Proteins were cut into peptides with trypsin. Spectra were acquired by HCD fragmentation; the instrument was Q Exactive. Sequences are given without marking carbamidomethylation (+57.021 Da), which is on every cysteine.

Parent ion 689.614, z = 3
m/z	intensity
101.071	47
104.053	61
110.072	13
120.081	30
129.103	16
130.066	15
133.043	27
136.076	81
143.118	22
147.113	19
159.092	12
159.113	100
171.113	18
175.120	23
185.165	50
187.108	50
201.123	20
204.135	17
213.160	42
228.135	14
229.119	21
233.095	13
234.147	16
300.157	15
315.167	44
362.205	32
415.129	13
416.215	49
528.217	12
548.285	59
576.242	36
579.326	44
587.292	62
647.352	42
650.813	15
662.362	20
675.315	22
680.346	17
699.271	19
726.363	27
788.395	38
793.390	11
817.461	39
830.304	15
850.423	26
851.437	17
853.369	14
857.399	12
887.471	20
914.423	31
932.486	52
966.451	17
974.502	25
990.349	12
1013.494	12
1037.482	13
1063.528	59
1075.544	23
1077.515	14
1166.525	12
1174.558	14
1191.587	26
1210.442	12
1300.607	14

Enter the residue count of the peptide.
Number of residues: 17.

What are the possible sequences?
VTHDMDMCYGMM(ox)GSLFR
Probability correct: 0.95

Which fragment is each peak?
104.053: Imm-M; 110.072: Imm-H; 120.081: Imm-F; 133.043: Imm-C(cam); 136.076: Imm-Y; 175.120: y_1+; 201.123: b_2+; 579.326: y_5+; 662.362: y_6-CH4SO+; 699.271: b_6+; 726.363: y_6+; 830.304: b_7+; 850.423: y_8-CH4SO+; 857.399: y_7+; 914.423: y_8+; 990.349: b_8+; 1013.494: y_9-CH4SO+; 1210.442: b_10+

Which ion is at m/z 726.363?
The annotation at m/z 726.363 is y_6+, which stands for the last 6 residues (MGSLFR), charge 1+.

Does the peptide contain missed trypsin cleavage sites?
None present.